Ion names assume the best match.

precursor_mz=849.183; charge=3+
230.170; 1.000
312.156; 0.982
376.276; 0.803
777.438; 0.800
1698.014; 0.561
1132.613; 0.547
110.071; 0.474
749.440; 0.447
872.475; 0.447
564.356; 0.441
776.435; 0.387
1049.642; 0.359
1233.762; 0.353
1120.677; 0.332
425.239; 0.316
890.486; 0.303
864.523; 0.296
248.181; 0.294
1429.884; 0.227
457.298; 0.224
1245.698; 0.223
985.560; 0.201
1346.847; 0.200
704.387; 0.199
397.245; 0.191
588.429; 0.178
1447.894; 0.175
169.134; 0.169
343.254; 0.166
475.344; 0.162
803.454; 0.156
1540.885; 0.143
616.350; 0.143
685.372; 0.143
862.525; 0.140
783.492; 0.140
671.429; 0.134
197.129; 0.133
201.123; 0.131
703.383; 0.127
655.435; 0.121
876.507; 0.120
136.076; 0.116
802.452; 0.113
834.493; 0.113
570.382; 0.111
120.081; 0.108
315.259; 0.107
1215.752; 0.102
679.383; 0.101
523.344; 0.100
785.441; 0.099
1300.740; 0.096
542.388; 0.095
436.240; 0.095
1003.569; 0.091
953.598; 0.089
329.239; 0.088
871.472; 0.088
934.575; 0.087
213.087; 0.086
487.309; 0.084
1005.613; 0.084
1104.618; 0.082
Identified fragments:
- H immonium, 110.071
- F immonium, 120.081
- whole tag, 230.170
- y1, 376.276
- y2-H2O, 487.309
- y4, 749.440
- y5, 862.525
- b5, 1049.642
- b6, 1120.677
- b7-H2O, 1215.752
- b7, 1233.762
- b8, 1346.847
- b9-H2O, 1429.884
- b9, 1447.894
Matches:
- (tmt)-K(tmt)FSLDALITHVLPFEK(tmt) (0.98)
Formula: C113[13C]12H200N23[15N]3O29
Calculated mass: 2544.5288 Da
Backbone bonds with an ion: 8 of 15
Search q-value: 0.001
Measured neutral mass: 2544.527 Da

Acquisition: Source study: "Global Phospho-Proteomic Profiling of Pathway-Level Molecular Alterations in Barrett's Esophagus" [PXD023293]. The biological material was derived from Homo sapiens. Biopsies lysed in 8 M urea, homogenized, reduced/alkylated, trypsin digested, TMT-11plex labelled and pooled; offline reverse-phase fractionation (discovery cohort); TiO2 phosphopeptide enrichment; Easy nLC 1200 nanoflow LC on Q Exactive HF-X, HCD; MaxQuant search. Sample details: material: esophageal biopsy; multiplexed: Barrett's esophagus, paired adjacent normal and non-Barrett's control biopsies. Proteolysis: trypsin. Acquisition was done on Q Exactive HF-X. Where isotope peaks gave a fragment's charge, it was converted to its singly charged m/z.